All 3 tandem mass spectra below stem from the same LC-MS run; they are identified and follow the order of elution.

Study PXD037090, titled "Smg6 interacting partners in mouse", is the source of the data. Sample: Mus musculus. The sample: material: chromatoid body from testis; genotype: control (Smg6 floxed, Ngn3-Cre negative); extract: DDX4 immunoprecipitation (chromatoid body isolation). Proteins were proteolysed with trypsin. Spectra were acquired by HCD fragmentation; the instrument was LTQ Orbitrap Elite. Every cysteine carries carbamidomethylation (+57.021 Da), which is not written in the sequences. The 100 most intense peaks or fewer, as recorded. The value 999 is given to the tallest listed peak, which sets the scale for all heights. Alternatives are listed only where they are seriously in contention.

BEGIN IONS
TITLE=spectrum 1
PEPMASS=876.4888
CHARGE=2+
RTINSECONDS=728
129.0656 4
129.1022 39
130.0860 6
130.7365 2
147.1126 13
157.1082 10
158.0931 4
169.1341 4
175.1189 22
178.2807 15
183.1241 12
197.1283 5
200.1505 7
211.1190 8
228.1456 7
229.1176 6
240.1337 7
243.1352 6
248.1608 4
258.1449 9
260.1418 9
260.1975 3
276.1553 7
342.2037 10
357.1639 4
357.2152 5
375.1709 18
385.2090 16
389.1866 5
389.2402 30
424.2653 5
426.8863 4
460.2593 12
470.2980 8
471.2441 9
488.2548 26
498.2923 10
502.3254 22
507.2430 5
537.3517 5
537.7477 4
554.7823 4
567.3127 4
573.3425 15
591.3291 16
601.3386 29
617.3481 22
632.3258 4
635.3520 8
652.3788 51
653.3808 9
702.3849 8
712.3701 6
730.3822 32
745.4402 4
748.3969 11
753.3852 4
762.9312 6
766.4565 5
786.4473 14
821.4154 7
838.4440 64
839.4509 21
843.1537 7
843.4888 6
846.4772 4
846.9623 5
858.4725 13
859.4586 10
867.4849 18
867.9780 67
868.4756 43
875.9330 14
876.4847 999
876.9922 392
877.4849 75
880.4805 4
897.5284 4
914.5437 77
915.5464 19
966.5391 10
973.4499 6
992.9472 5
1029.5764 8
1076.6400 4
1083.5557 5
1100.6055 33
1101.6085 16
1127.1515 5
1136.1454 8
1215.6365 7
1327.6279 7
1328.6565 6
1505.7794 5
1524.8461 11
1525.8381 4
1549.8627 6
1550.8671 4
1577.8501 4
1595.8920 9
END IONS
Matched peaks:
- 175.1189: y1
- 786.4473: y7
- 914.5437: y8
- 1029.5764: y9
- 1100.6055: y10
- 1215.6365: y11
- 1524.8461: y14
- 762.9312: y14^2
- 1595.8920: y15
- 228.1456: b2
- 424.2653: b4
- 537.3517: b5
- 652.3788: b6
- 838.4440: b8
- 966.5391: b9
- 1577.8501: b15
- 157.1082: y1-H2O
- 158.0931: y1-NH3
- 897.5284: y8-NH3
- 211.1190: b2-NH3
- 635.3520: b6-NH3
- 821.4154: b8-NH3
- 200.1505: a2
- 1549.8627: a15
- 867.4849: prec-H2O^2
- 867.9780: prec-NH3^2
- 169.1341: int PV-CO
- 197.1283: int PV
- 229.1176: int ID
- 653.3808: b6 iso1
- 839.4509: b8 iso1
- 868.4756: prec-NH3^2 iso1
- 915.5464: y8 iso1
- 1101.6085: y10 iso1
- 1525.8381: y14 iso1
- 1550.8671: a15 iso1
Ranking:
  RAPVIDADKPVSSQLR: 99%

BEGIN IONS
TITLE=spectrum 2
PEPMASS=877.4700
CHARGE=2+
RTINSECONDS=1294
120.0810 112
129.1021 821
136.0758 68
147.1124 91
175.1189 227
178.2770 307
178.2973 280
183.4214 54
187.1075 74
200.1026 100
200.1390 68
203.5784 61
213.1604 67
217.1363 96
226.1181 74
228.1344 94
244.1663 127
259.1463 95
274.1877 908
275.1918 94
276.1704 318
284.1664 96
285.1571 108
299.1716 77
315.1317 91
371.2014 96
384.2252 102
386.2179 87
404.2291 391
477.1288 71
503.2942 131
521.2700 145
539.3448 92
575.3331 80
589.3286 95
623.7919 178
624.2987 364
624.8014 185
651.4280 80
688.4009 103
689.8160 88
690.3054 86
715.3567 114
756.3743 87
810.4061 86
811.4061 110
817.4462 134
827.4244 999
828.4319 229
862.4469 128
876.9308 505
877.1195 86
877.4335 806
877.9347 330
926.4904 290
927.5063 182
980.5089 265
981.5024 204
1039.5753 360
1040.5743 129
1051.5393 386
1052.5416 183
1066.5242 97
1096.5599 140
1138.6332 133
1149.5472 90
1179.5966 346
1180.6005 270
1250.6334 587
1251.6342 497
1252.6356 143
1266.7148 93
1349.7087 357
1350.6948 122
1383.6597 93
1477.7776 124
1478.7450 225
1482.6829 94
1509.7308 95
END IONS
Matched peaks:
- 175.1189: y1
- 827.4244: y7
- 926.4904: y8
- 1039.5753: y9
- 1138.6332: y10
- 1266.7148: y11
- 715.3567: b7
- 927.5063: b9
- 810.4061: y7-NH3
- 811.4061: b8-NH3
- 315.1317: int GEQ
- 828.4319: y7 iso1
- 1040.5743: y9 iso1
Ranking:
  TSLGEQVIVPPSELER: 90%
Probable second peptide in the scan: FKQVAQAYEVLSDVR, 2+, precursor 876.97. Ions: y2 274.1877, b2 276.1704, b3 404.2291, b4 503.2942, y5 589.3286, y6 688.4009, y9 1051.5393, y10 1179.5966, y11 1250.6334, y12 1349.7087

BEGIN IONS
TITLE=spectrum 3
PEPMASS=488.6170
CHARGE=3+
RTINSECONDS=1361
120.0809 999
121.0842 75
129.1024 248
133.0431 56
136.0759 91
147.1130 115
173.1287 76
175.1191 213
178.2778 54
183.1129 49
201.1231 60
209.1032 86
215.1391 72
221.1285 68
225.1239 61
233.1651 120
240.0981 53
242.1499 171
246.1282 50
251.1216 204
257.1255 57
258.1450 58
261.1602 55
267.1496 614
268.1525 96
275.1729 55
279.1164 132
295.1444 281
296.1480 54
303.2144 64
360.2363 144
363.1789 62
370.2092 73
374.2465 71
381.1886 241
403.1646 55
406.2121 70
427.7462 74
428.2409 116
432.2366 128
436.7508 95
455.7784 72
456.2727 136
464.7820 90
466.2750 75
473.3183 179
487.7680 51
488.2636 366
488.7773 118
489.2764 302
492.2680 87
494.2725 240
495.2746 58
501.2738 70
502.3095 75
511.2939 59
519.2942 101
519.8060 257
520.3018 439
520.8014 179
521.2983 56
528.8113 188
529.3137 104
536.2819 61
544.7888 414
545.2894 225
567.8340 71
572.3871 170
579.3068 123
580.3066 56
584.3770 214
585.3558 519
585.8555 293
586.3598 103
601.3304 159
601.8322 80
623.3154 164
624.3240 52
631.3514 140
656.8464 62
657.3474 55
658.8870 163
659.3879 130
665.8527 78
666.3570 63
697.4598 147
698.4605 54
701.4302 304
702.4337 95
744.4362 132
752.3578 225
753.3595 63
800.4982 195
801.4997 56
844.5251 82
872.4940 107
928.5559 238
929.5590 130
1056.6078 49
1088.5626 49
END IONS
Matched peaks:
- 175.1191: y1
- 303.2144: y2
- 360.2363: y3
- 473.3183: y4
- 572.3871: y5
- 701.4302: y6
- 800.4982: y7
- 928.5559: y8
- 464.7820: y8^2
- 1056.6078: y9
- 528.8113: y9^2
- 585.3558: y10^2
- 658.8870: y11^2
- 295.1444: b2
- 536.2819: b4
- 455.7784: y8-H2O^2
- 456.2727: y8-NH3^2
- 519.8060: y9-H2O^2
- 520.3018: y9-NH3^2
- 267.1496: a2
- 233.1651: int FI-CO
- 242.1499: int IQ
- 257.1255: int QQ
- 261.1602: int FI
- 370.2092: int IQQ
- 120.0809: imm(F)
- 121.0842: imm(F) iso1
- 268.1525: a2 iso1
- 296.1480: b2 iso1
- 520.8014: y9-NH3^2 iso1
- 521.2983: y9-NH3^2 iso2
- 529.3137: y9^2 iso1
- 585.8555: y10^2 iso1
- 586.3598: y10^2 iso2
- 659.3879: y11^2 iso1
- 702.4337: y6 iso1
- 801.4997: y7 iso1
- 929.5590: y8 iso1
Ranking:
  FFIQQVEVLGKR: 99%